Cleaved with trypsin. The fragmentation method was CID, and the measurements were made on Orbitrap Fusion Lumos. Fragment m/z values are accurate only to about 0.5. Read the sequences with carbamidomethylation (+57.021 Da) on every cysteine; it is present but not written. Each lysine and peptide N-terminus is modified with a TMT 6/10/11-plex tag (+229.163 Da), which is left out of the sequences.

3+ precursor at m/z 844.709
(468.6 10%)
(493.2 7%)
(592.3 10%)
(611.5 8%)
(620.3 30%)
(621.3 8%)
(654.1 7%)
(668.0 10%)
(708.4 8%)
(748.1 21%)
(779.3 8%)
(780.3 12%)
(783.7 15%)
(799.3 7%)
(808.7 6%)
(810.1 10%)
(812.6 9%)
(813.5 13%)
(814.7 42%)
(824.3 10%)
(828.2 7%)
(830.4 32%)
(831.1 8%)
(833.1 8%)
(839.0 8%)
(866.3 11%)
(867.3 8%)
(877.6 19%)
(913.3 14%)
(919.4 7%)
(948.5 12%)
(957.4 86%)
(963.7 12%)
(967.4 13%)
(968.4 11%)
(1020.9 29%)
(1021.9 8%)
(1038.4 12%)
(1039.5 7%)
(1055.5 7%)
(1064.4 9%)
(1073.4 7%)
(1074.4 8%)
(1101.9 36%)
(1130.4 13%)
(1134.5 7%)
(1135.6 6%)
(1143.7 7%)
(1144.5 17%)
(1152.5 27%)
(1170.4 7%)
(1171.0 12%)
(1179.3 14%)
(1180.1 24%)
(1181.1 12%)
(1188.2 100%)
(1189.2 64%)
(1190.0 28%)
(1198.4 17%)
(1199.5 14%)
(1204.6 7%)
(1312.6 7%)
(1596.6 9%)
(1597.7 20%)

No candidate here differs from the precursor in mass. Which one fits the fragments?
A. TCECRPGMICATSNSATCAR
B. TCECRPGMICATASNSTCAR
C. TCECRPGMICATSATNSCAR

Best fit: C
The b and y ions that match come to 21 for A, 21 for B and 26 for C.

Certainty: 99%
Interpreted peaks: {"493.2": "y4", "708.4": "y6", "779.3": "y7", "866.3": "y8", "967.4": "y9", "1038.4": "y10", "1198.4": "y11", "1596.6": "y15", "799.3": "y15^2+", "957.4": "y17^2+", "1101.9": "y19^2+", "620.3": "b3", "780.3": "b4", "468.6": "b5^2+", "611.5": "b8^2+", "668.0": "b9^2+", "748.1": "b10^2+", "783.7": "b11^2+", "877.6": "b13^2+", "913.3": "b14^2+", "963.7": "b15^2+", "1020.9": "b16^2+", "1064.4": "b17^2+", "1144.5": "b18^2+", "1179.3": "b19^2+", "919.4": "b5-NH3", "1073.4": "b7-NH3", "1204.6": "b8-NH3", "592.3": "a3", "839.0": "parent-H2O^3+", "621.3": "b3 isotope", "1039.5": "y10 isotope", "1199.5": "y11 isotope"}